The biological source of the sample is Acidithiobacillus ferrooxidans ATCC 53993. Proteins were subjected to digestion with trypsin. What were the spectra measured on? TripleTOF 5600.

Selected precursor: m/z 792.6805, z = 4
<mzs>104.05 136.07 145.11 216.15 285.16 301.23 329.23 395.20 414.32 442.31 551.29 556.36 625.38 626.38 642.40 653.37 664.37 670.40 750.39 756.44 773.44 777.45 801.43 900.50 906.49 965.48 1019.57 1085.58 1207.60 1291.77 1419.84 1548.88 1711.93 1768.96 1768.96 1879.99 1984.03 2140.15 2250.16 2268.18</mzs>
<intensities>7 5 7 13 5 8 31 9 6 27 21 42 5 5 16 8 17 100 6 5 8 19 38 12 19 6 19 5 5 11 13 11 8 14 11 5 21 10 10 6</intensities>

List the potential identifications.
(itraq4)-AILNNMVQGVSQGYEQK(itraq4)LEIIGVGYR, probability 99%

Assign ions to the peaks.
{"y3": 395.20, "y5": 551.29, "y6": 664.37, "y7": 777.45, "y8": 906.49, "y9": 1019.57, "y10": 1291.77, "y11": 1419.84, "y12": 1548.88, "y13": 1711.93, "y14": 1768.96, "y16": 1984.03, "y18": 2140.15, "y19": 2268.18, "b1": 216.15, "b2": 329.23, "b3": 442.31, "b4": 556.36, "b5": 670.40, "b6": 801.43, "b7": 900.50, "b9": 1085.58, "y15-NH3": 1879.99, "y19-H2O": 2250.16, "b5-NH3": 653.37, "a2": 301.23, "a3": 414.32, "a5": 642.40, "a6": 773.44, "int. VQG": 285.16, "imm. M": 104.05, "imm. Y": 136.07, "intact tag": 145.11}

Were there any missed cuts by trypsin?
1 skipped, after K17.

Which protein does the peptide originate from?
Large ribosomal subunit protein uL6 (rplF, B5ELZ4), residues 67 to 92.

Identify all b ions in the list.
b1, b2, b3, b4, b5, b6, b7 and b9.